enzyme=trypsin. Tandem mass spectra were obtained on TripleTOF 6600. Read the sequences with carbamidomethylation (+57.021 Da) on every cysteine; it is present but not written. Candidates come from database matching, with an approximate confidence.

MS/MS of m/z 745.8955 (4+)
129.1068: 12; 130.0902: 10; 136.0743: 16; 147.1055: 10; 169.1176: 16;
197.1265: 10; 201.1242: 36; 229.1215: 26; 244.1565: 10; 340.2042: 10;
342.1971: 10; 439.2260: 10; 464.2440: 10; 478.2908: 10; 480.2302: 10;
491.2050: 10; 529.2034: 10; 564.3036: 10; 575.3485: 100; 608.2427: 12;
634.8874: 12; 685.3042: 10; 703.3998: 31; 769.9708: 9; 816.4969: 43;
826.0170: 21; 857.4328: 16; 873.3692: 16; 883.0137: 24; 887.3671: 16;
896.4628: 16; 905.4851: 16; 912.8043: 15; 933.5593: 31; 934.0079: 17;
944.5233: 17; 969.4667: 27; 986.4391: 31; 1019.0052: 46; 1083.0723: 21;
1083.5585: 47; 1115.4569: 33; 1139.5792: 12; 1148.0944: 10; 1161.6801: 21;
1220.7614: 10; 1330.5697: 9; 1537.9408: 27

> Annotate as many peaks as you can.
y1-NH3 130.09, a2 201.12, b2 229.12, y4 478.29, y5 575.35, y12++ 634.89, y6 703.40, y7 816.50, y15++ 826.02, b8 873.37, y16++ 883.01, b25+++ 896.46, b16++ 905.49, y17++ 933.56, y8 944.52, b18++ 969.47, b9 986.44, b19++ 1019.01, b20++ 1083.07, b20++ M+1 1083.56, b10 1115.46, b21++ 1139.58, b12 1330.57, y14 1537.94

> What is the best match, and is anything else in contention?
VENGDKDDIETNLLRPAGVQLQPAIFK
Confidence: almost certain, 99%

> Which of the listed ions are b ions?
b2, b8, b9, b10, b12, b16, b18, b19, b20, b21 and b25.

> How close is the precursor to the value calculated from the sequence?
Expected m/z 745.8989; deviation -4.6 ppm.

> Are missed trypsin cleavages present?
Missed cleavages: 1; C-terminal to K6.